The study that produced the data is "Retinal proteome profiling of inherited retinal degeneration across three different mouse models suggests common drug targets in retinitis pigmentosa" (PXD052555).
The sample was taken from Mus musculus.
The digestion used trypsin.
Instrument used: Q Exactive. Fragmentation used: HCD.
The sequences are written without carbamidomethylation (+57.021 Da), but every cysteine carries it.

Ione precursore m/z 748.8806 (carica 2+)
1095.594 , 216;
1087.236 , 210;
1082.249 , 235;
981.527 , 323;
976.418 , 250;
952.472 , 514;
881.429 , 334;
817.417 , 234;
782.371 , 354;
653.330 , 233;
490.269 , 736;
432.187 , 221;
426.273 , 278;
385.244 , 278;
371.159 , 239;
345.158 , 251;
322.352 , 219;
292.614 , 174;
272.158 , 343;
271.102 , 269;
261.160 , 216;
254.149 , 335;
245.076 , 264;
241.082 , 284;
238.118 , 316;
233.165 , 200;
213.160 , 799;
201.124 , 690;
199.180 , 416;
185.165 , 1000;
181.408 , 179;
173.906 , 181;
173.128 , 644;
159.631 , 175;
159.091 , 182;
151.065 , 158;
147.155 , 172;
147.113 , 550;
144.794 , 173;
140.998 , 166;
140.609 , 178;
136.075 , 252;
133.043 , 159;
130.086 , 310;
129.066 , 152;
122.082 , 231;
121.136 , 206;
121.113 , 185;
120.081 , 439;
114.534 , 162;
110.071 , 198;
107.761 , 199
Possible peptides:
1. SLACLAVEYPM[Oxidation]VK - 0.75
2. SLACLAVEYP[Oxidation]MVK - 0.25
From protein: Phosducin (Pdc, Q9QW08) | Protein positions: 152-164 | Species: Mus musculus
Peak labels (top candidate): 130.086 y1-NH3, 133.043 C(cam) immonium, 136.075 Y immonium, 147.113 y1, 173.128 a2, 201.124 b2, 254.149 b3-H2O, 272.158 b3, 345.158 int(LAC), 432.187 b4, 490.269 y4, 653.330 y5, 782.371 y6, 881.429 y7, 952.472 y8